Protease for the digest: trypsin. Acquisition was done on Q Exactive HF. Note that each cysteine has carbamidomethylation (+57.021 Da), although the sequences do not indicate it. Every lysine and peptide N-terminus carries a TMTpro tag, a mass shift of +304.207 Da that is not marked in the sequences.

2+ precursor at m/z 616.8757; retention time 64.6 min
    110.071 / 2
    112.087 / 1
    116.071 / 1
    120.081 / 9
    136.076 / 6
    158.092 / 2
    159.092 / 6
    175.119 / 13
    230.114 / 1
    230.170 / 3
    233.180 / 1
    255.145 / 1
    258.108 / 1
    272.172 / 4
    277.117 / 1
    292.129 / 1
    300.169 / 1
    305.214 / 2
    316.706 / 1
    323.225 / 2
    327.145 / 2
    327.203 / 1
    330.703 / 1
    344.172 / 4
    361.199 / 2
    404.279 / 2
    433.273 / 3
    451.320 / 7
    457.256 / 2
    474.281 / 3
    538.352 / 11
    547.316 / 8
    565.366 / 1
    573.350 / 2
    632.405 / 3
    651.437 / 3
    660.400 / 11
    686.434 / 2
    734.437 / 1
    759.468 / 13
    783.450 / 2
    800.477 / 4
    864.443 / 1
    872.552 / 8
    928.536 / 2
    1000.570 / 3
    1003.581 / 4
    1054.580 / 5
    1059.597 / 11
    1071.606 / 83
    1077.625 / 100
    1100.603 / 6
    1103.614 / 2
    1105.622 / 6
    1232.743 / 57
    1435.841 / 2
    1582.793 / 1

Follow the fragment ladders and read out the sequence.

The neutral mass of the precursor (m/z 616.8757, 2+) is 1231.737 Da.

y ions, from the C-terminus, starting at water plus a proton (19.018):
y1 175.119: +156.101 = R
y2 361.199: +186.080 = W
y3 474.281: +113.082 = L/I
y4 573.350: +99.069 = V
y5 686.434: +113.084 = L/I
y6 800.477: +114.043 = N
From the last y ion to the intact peptide (MH+): 432.27 = Q with the terminal +304.21

From a start of one proton (1.007), the b ions read from the N-terminal end:
b1 433.273: +432.266 = Q with the terminal +304.21
b2 547.316: +114.043 = N
b3 660.400: +113.084 = L/I
b4 759.468: +99.068 = V
b5 872.552: +113.084 = L/I
From the last b ion up to MH+ less water: 342.18 = a gap (could be R + W, in either order)

The spectrum matches QNIVLWR, whose calculated mass is 1231.736 Da. Caveat: nothing in these steps tells L from I.

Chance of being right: 0.99
Labelled peaks:
175.119  y1
361.199  y2
474.281  y3
573.350  y4
686.434  y5
800.477  y6
433.273  b1
547.316  b2
660.400  b3
759.468  b4
872.552  b5
158.092  y1-NH3
344.172  y2-NH3
457.256  y3-NH3
783.450  y6-NH3
632.405  a3
1232.743  prec
112.087  Imm-R-NH3
159.092  Imm-W
305.214  cleaved tag